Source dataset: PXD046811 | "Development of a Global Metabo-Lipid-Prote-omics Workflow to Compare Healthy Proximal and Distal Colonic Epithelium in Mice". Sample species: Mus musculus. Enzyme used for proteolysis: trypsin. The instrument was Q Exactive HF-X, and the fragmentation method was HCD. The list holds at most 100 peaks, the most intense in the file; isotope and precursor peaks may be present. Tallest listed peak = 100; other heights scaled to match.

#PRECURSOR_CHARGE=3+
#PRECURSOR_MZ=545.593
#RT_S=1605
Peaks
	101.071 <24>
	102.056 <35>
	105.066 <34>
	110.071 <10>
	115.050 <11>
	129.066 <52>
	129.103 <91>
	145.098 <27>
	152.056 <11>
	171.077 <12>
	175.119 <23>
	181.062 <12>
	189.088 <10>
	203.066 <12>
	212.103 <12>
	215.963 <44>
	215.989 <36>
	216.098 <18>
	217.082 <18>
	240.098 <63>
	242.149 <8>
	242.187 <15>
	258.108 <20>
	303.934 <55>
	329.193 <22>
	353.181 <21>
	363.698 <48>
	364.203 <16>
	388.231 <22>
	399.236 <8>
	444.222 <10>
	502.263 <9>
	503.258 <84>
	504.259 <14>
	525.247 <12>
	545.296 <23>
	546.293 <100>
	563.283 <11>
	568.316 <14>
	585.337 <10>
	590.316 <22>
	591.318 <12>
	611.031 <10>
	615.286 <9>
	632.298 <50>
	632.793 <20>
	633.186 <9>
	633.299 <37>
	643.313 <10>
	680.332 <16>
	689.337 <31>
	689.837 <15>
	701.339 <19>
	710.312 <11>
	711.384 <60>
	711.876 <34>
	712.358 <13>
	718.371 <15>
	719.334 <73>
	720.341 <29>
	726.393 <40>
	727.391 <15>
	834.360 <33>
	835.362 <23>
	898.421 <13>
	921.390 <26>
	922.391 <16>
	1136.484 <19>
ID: EQLKSQSDSEDNVR
Posterior probability: 99%
Alternatives: nothing close
Explained intensity: 40%; Cleavages seen: 9 of 13; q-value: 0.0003; From protein: GRIP and coiled-coil domain-containing protein 2 (Gcc2, Q8CHG3); Protein positions: 167-180; Precursor neutral mass: 1633.757 Da; Residues the ladder does not order: E1-Q2, L3-K4, S5-Q6, N12-V13
Fragment assignments: 101.071 Q immonium | 102.056 a_1 | 175.119 y_1 | 240.098 b_2-H2O | 258.108 b_2 | 353.181 b_3-H2O | 388.231 y_3 | 503.258 y_4 | 504.259 y_4 13C | 568.316 b_5-H2O | 632.298 y_5 | 633.299 y_5 13C | 680.332 y_12-H2O++ | 689.337 y_12++ | 689.837 y_12++ 13C | 719.334 y_6 | 720.341 y_6 13C | 834.360 y_7 | 835.362 y_7 13C | 898.421 b_8-H2O | 921.390 y_8 | 922.391 y_8 13C | 1136.484 y_10